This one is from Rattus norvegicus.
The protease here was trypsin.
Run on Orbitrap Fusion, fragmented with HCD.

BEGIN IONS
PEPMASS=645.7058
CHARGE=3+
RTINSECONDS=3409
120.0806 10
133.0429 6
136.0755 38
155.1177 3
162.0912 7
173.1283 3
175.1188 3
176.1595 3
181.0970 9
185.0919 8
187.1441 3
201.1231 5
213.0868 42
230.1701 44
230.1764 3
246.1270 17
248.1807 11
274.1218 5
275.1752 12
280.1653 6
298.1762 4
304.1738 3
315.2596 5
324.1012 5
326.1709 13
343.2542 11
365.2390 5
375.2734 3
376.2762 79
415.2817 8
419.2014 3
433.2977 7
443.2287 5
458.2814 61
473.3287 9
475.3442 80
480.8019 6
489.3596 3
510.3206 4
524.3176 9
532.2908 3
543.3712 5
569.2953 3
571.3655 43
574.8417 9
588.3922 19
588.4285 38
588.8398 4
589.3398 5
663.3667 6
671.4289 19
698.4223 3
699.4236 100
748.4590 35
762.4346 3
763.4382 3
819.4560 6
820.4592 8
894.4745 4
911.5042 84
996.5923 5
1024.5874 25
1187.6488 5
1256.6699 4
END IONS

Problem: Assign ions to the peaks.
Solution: 376.2762 [y1]; 475.3442 [y2]; 588.4285 [y3]; 748.4590 [y4]; 343.2542 [b1]; 458.2814 [b2]; 571.3655 [b3]; 699.4236 [b4]; 911.5042 [b6]; 1024.5874 [b7]; 1187.6488 [b8]; 894.4745 [b6-NH3]; 315.2596 [a1]; 543.3712 [a3]; 671.4289 [a4]; 996.5923 [a7]; 185.0919 [int(PD-CO)]; 213.0868 [int(PD)]; 246.1270 [int(C[Carbamidomethyl]L-CO)]; 274.1218 [int(C[Carbamidomethyl]L)]; 324.1012 [int(YC[Carbamidomethyl])]; 326.1709 [int(PDL)]; 133.0429 [Imm-C(cam)]; 136.0755 [Imm-Y]; 230.1701 [whole tag]

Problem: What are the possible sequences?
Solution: [TMT6plex]-LDLQPDLYC[Carbamidomethyl]LVK[TMT6plex] - 99%

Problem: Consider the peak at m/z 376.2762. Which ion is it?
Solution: The ion y1 accounts for m/z 376.2762: the last residue (K), charge 1+.